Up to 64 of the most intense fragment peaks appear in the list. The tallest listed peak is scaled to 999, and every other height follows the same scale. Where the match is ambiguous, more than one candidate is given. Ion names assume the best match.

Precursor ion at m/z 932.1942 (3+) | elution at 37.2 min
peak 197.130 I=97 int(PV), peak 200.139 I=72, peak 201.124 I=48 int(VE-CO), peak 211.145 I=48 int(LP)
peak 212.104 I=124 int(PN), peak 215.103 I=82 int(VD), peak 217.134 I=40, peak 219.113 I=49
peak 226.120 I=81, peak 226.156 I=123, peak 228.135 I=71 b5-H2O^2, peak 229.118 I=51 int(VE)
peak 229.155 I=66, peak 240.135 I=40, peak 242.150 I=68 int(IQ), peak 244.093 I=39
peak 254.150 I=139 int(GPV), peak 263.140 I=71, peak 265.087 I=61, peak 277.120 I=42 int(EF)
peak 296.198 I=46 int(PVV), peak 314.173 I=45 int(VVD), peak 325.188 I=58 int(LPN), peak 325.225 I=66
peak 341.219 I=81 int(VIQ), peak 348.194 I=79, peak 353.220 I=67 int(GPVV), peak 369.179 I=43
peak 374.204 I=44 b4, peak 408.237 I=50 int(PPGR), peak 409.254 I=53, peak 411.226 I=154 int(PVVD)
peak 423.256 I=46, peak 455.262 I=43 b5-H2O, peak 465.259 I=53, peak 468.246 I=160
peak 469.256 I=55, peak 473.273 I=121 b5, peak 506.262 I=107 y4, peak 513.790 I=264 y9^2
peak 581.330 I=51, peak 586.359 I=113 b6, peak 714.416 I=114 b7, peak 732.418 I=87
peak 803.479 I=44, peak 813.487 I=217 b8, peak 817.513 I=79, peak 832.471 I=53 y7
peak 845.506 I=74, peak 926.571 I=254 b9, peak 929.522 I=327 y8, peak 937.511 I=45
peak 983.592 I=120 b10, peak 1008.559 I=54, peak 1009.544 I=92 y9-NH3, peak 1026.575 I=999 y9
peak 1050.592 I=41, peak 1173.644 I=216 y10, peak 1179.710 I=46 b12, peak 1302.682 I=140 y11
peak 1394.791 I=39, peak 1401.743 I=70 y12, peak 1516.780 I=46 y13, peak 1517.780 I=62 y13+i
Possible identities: {"STGKVIQVIGPVVDVEFPPGRLPNIY": "99%"}
Mods: none; Calculated mass: 2793.5429 Da; Backbone bonds with an ion: 16 of 25; Protein match: ATP synthase subunit beta (atpD, A0A0K2G7Z8); Position in protein: 2-27

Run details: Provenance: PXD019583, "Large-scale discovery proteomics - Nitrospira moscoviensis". The biological source of the sample is Nitrospira moscoviensis. Sample details: strain: M-1; genome: NZ_CP011801.1; material: cells; medium: NOB mineral salts medium with nitrite; setting: membrane bioreactor, steady state; extract: membrane protein fraction (DDM solubilised). Enzyme used for proteolysis: chymotrypsin. The spectra were recorded on Q Exactive.